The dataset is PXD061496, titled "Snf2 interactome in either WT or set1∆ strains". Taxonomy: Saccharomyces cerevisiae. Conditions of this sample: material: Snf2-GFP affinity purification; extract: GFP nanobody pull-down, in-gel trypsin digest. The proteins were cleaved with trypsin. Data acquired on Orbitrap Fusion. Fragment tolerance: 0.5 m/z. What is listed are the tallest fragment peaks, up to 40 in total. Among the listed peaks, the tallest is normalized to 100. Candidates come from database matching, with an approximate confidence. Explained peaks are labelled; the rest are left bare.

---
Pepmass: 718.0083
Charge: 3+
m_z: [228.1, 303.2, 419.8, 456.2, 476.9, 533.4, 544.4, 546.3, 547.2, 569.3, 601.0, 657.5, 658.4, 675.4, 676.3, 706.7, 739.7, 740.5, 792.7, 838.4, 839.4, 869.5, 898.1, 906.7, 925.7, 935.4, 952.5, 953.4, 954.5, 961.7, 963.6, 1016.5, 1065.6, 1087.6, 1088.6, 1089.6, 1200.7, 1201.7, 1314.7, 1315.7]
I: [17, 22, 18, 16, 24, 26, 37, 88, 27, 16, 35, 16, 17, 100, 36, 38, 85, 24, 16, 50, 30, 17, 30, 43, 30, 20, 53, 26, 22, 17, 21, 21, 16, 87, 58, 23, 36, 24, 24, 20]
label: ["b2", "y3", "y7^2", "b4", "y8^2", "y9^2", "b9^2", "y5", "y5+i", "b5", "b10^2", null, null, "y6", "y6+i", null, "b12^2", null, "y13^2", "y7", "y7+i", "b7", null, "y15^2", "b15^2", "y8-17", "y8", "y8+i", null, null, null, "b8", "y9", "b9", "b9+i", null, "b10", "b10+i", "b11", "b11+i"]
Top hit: [+27.9949]-QALDLYHFALNYENEAGR - 90%
Mass error: +0.4 ppm | Protein match: Transcription regulatory protein SNF2 (SNF2, P22082) | Protein positions: 1553-1570 | Taxon: Saccharomyces cerevisiae | Neutral mass: 2151.003 Da